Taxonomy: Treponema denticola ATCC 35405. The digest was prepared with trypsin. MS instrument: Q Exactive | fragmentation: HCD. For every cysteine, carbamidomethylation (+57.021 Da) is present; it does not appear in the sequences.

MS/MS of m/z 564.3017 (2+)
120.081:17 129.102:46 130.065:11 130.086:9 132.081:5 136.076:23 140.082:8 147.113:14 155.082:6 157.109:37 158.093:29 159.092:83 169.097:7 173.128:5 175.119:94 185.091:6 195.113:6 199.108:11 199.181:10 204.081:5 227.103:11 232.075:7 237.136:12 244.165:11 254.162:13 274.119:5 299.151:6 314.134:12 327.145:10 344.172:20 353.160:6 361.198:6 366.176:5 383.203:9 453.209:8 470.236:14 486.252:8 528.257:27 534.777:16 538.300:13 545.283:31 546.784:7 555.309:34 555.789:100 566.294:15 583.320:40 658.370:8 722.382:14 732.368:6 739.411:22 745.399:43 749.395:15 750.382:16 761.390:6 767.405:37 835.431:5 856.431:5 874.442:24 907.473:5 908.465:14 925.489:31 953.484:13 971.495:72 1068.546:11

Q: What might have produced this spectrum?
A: RPESLPSWR
P(correct): 0.99

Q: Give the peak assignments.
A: 157.109 y1-H2O, 158.093 y1-NH3, 159.092 W immonium, 175.119 y1, 185.091 internal PS, 199.108 internal PE-CO, 227.103 internal PE, 237.136 b2-NH3, 254.162 b2, 274.119 internal SW, 314.134 internal PES, 344.172 y2-NH3, 361.198 y2, 366.176 b3-NH3, 383.203 b3, 453.209 b4-NH3, 470.236 b4, 486.252 y8++, 528.257 y4-NH3, 545.283 y4, 555.789 parent-NH3++, 566.294 b5-NH3, 583.320 b5, 658.370 y5, 739.411 a7, 745.399 y6, 749.395 b7-H2O, 750.382 b7-NH3, 767.405 b7, 856.431 y7-H2O, 874.442 y7, 925.489 a8, 953.484 b8, 971.495 y8

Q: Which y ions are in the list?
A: y1, y2, y4, y5, y6, y7 and y8.